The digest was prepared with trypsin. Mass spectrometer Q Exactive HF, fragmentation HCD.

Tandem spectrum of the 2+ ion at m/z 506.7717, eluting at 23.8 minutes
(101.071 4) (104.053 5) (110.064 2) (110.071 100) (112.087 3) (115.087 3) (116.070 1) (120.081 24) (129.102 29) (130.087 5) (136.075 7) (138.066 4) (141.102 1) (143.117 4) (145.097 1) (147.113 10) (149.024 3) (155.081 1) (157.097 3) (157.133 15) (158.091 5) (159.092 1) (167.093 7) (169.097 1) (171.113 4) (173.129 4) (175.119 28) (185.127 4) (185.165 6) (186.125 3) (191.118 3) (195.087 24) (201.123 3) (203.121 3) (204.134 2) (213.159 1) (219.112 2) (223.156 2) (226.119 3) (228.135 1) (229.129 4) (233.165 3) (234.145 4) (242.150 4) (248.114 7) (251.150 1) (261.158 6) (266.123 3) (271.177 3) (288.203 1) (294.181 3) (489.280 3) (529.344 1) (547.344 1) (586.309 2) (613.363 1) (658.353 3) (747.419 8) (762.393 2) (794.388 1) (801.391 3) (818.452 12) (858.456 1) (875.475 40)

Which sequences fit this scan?
#1 HGASMLQLR, probability 0.99

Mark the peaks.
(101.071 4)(imm Q) (104.053 5)(imm M) (110.064 2)(?) (110.071 100)(imm H) (112.087 3)(imm R-NH3) (115.087 3)(?) (116.070 1)(?) (120.081 24)(?) (129.102 29)(?) (130.087 5)(?) (136.075 7)(?) (138.066 4)(?) (141.102 1)(?) (143.117 4)(?) (145.097 1)(?) (147.113 10)(?) (149.024 3)(?) (155.081 1)(?) (157.097 3)(?) (157.133 15)(?) (158.091 5)(y1-NH3) (159.092 1)(?) (167.093 7)(a2) (169.097 1)(?) (171.113 4)(?) (173.129 4)(?) (175.119 28)(y1) (185.127 4)(?) (185.165 6)(?) (186.125 3)(?) (191.118 3)(?) (195.087 24)(b2) (201.123 3)(?) (203.121 3)(?) (204.134 2)(?) (213.159 1)(?) (219.112 2)(?) (223.156 2)(?) (226.119 3)(?) (228.135 1)(?) (229.129 4)(?) (233.165 3)(?) (234.145 4)(?) (242.150 4)(int. LQ) (248.114 7)(b3-H2O) (251.150 1)(?) (261.158 6)(?) (266.123 3)(b3) (271.177 3)(y2-NH3) (288.203 1)(y2) (294.181 3)(?) (489.280 3)(?) (529.344 1)(y4) (547.344 1)(?) (586.309 2)(?) (613.363 1)(?) (658.353 3)(?) (747.419 8)(y6) (762.393 2)(?) (794.388 1)(?) (801.391 3)(?) (818.452 12)(y7) (858.456 1)(y8-NH3) (875.475 40)(y8)

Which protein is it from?
Uncharacterized protein (PCOR1329_LOCUS30083, A0ABN9SJD3, Prorocentrum cordatum), residues 146 to 154.

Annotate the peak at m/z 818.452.
The peak at m/z 818.452 is y7: the last 7 residues (ASMLQLR), charge 1+.

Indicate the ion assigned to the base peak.
The ion imm H gives the peak at m/z 110.071; it corresponds to the immonium ion of histidine.

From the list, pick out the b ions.
b2 and b3.